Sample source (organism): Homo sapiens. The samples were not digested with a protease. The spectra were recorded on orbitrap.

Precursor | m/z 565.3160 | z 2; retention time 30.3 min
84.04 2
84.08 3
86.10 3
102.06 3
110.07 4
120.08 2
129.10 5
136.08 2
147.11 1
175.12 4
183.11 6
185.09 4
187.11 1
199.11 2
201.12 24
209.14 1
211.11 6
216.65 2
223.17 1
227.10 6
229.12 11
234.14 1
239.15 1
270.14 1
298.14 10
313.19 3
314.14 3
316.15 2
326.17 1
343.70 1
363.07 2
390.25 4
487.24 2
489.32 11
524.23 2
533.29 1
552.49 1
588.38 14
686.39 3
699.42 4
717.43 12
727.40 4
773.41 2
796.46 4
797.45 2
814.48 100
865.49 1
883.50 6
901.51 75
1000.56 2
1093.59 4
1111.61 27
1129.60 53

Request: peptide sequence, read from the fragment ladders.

Precursor m/z = 565.3160, charge = 2+, neutral mass = 1128.617 Da.

The y-ion series, read from the C-terminus, with a start of 19.018 (water plus a proton):
y1 147.11: +128.09 = K
y2 234.14: +87.03 = S
y3 390.25: +156.11 = R
y4 489.32: +99.07 = V
y5 588.38: +99.06 = V
y6 717.43: +129.05 = E
y7 814.48: +97.05 = P
y8 901.51: +87.03 = S
MH+ - last y ion: 228.11 = a gap that may be D + L/I, or E + V (this step gives no order)

b series, N-terminal end first, starting from the mass of a proton (1.007):
b2 229.12: +228.11 = a gap that may be D + L/I, or E + V, or M + P (this step gives no order)
b3 316.15: +87.03 = S

Reading, N- to C-terminus: (228.11 Da)SPEVVRSK (unresolved stretches are given as masses).

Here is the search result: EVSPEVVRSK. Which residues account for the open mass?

228.11 = EV (calculated 228.111)
Calculated mass 1128.614 Da; observed 1128.617 Da.

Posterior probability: 0.99
Marked peaks: 84.04: E-H2O immonium; 84.08: K-NH3 immonium; 102.06: a1; 129.10: y1-H2O; 147.11: y1; 185.09: internal-SP; 187.11: internal-VS; 199.11: internal-PE-CO; 201.12: a2; 211.11: b2-H2O; 227.10: internal-PE; 229.12: b2; 234.14: y2; 298.14: b3-H2O; 314.14: internal-SPE; 316.15: b3; 326.17: internal-PEV; 390.25: y3; 489.32: y4; 524.23: b5-H2O; 588.38: y5; 699.42: y6-H2O; 717.43: y6; 797.45: y7-NH3; 814.48: y7; 883.50: y8-H2O; 901.51: y8